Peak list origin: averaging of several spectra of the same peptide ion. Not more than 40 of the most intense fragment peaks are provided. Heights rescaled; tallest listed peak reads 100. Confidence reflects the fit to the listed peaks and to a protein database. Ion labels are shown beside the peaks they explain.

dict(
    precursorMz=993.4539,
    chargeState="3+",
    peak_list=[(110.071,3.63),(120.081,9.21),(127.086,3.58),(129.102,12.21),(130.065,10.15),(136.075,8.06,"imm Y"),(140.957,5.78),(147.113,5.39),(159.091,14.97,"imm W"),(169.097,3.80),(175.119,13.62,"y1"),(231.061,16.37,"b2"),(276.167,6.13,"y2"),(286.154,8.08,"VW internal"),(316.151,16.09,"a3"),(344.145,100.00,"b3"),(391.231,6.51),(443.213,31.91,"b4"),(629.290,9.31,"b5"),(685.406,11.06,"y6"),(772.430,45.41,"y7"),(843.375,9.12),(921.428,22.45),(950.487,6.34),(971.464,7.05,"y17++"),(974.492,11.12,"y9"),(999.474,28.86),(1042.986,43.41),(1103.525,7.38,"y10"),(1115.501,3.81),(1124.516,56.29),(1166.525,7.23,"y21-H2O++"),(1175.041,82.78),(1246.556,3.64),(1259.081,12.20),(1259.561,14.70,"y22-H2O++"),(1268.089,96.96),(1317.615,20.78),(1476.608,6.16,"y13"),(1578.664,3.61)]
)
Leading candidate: DDIVWTYSGVRPLC(pyrocam)DDESDSPQAITR [0.90]
Mods: cyclised carbamidomethylation on C14
Calculated monoisotopic mass: 2977.3400 Da
Backbone bonds with an ion: 12 of 25
Protein: Aerobic glycerol-3-phosphate dehydrogenase (glpD, P13035)
Protein positions: 307-332
Residues the ladder does not order: T6-G9, V10-L13, C14-D16, S18-D19, P21-I24

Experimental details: Species of origin: Escherichia coli. Fragmentation type: HCD.